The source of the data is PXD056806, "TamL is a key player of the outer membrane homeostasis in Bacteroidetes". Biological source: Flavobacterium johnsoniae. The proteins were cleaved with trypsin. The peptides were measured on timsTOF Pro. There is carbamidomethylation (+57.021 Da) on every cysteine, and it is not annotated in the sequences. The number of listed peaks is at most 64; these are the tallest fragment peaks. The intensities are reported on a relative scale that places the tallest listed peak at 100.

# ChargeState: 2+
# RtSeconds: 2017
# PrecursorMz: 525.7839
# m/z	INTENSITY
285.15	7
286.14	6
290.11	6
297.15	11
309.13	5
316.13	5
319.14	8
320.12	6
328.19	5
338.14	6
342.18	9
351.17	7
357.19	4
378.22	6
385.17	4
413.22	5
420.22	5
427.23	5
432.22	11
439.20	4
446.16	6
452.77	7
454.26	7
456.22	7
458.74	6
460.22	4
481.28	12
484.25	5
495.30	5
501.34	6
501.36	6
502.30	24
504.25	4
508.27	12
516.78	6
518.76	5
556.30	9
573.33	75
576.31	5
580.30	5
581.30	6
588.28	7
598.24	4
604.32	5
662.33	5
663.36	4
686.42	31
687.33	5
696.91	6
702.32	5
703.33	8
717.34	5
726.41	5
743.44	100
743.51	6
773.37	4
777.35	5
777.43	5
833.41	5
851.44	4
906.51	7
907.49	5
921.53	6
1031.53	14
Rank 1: GSYGIAGNIAK (very strong)
PTMs: none
Share of listed intensity explained: 46%
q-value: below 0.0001
From protein: SusC-like TonB-dependent receptor (Fjoh_2008, A5FIC5)
Precursor neutral mass: 1049.553 Da
Residues the ladder does not order: G1-S2, G7-I9, A10-K11
Fragment ions: 502.30 [y5] | 573.33 [y6] | 686.42 [y7] | 743.44 [y8] | 906.51 [y9] | 833.41 [b9] | 556.30 [y6-NH3] | 726.41 [y8-NH3] | 460.22 [b5-H2O] | 588.28 [b7-H2O] | 702.32 [b8-H2O] | 516.78 [prec-H2O++]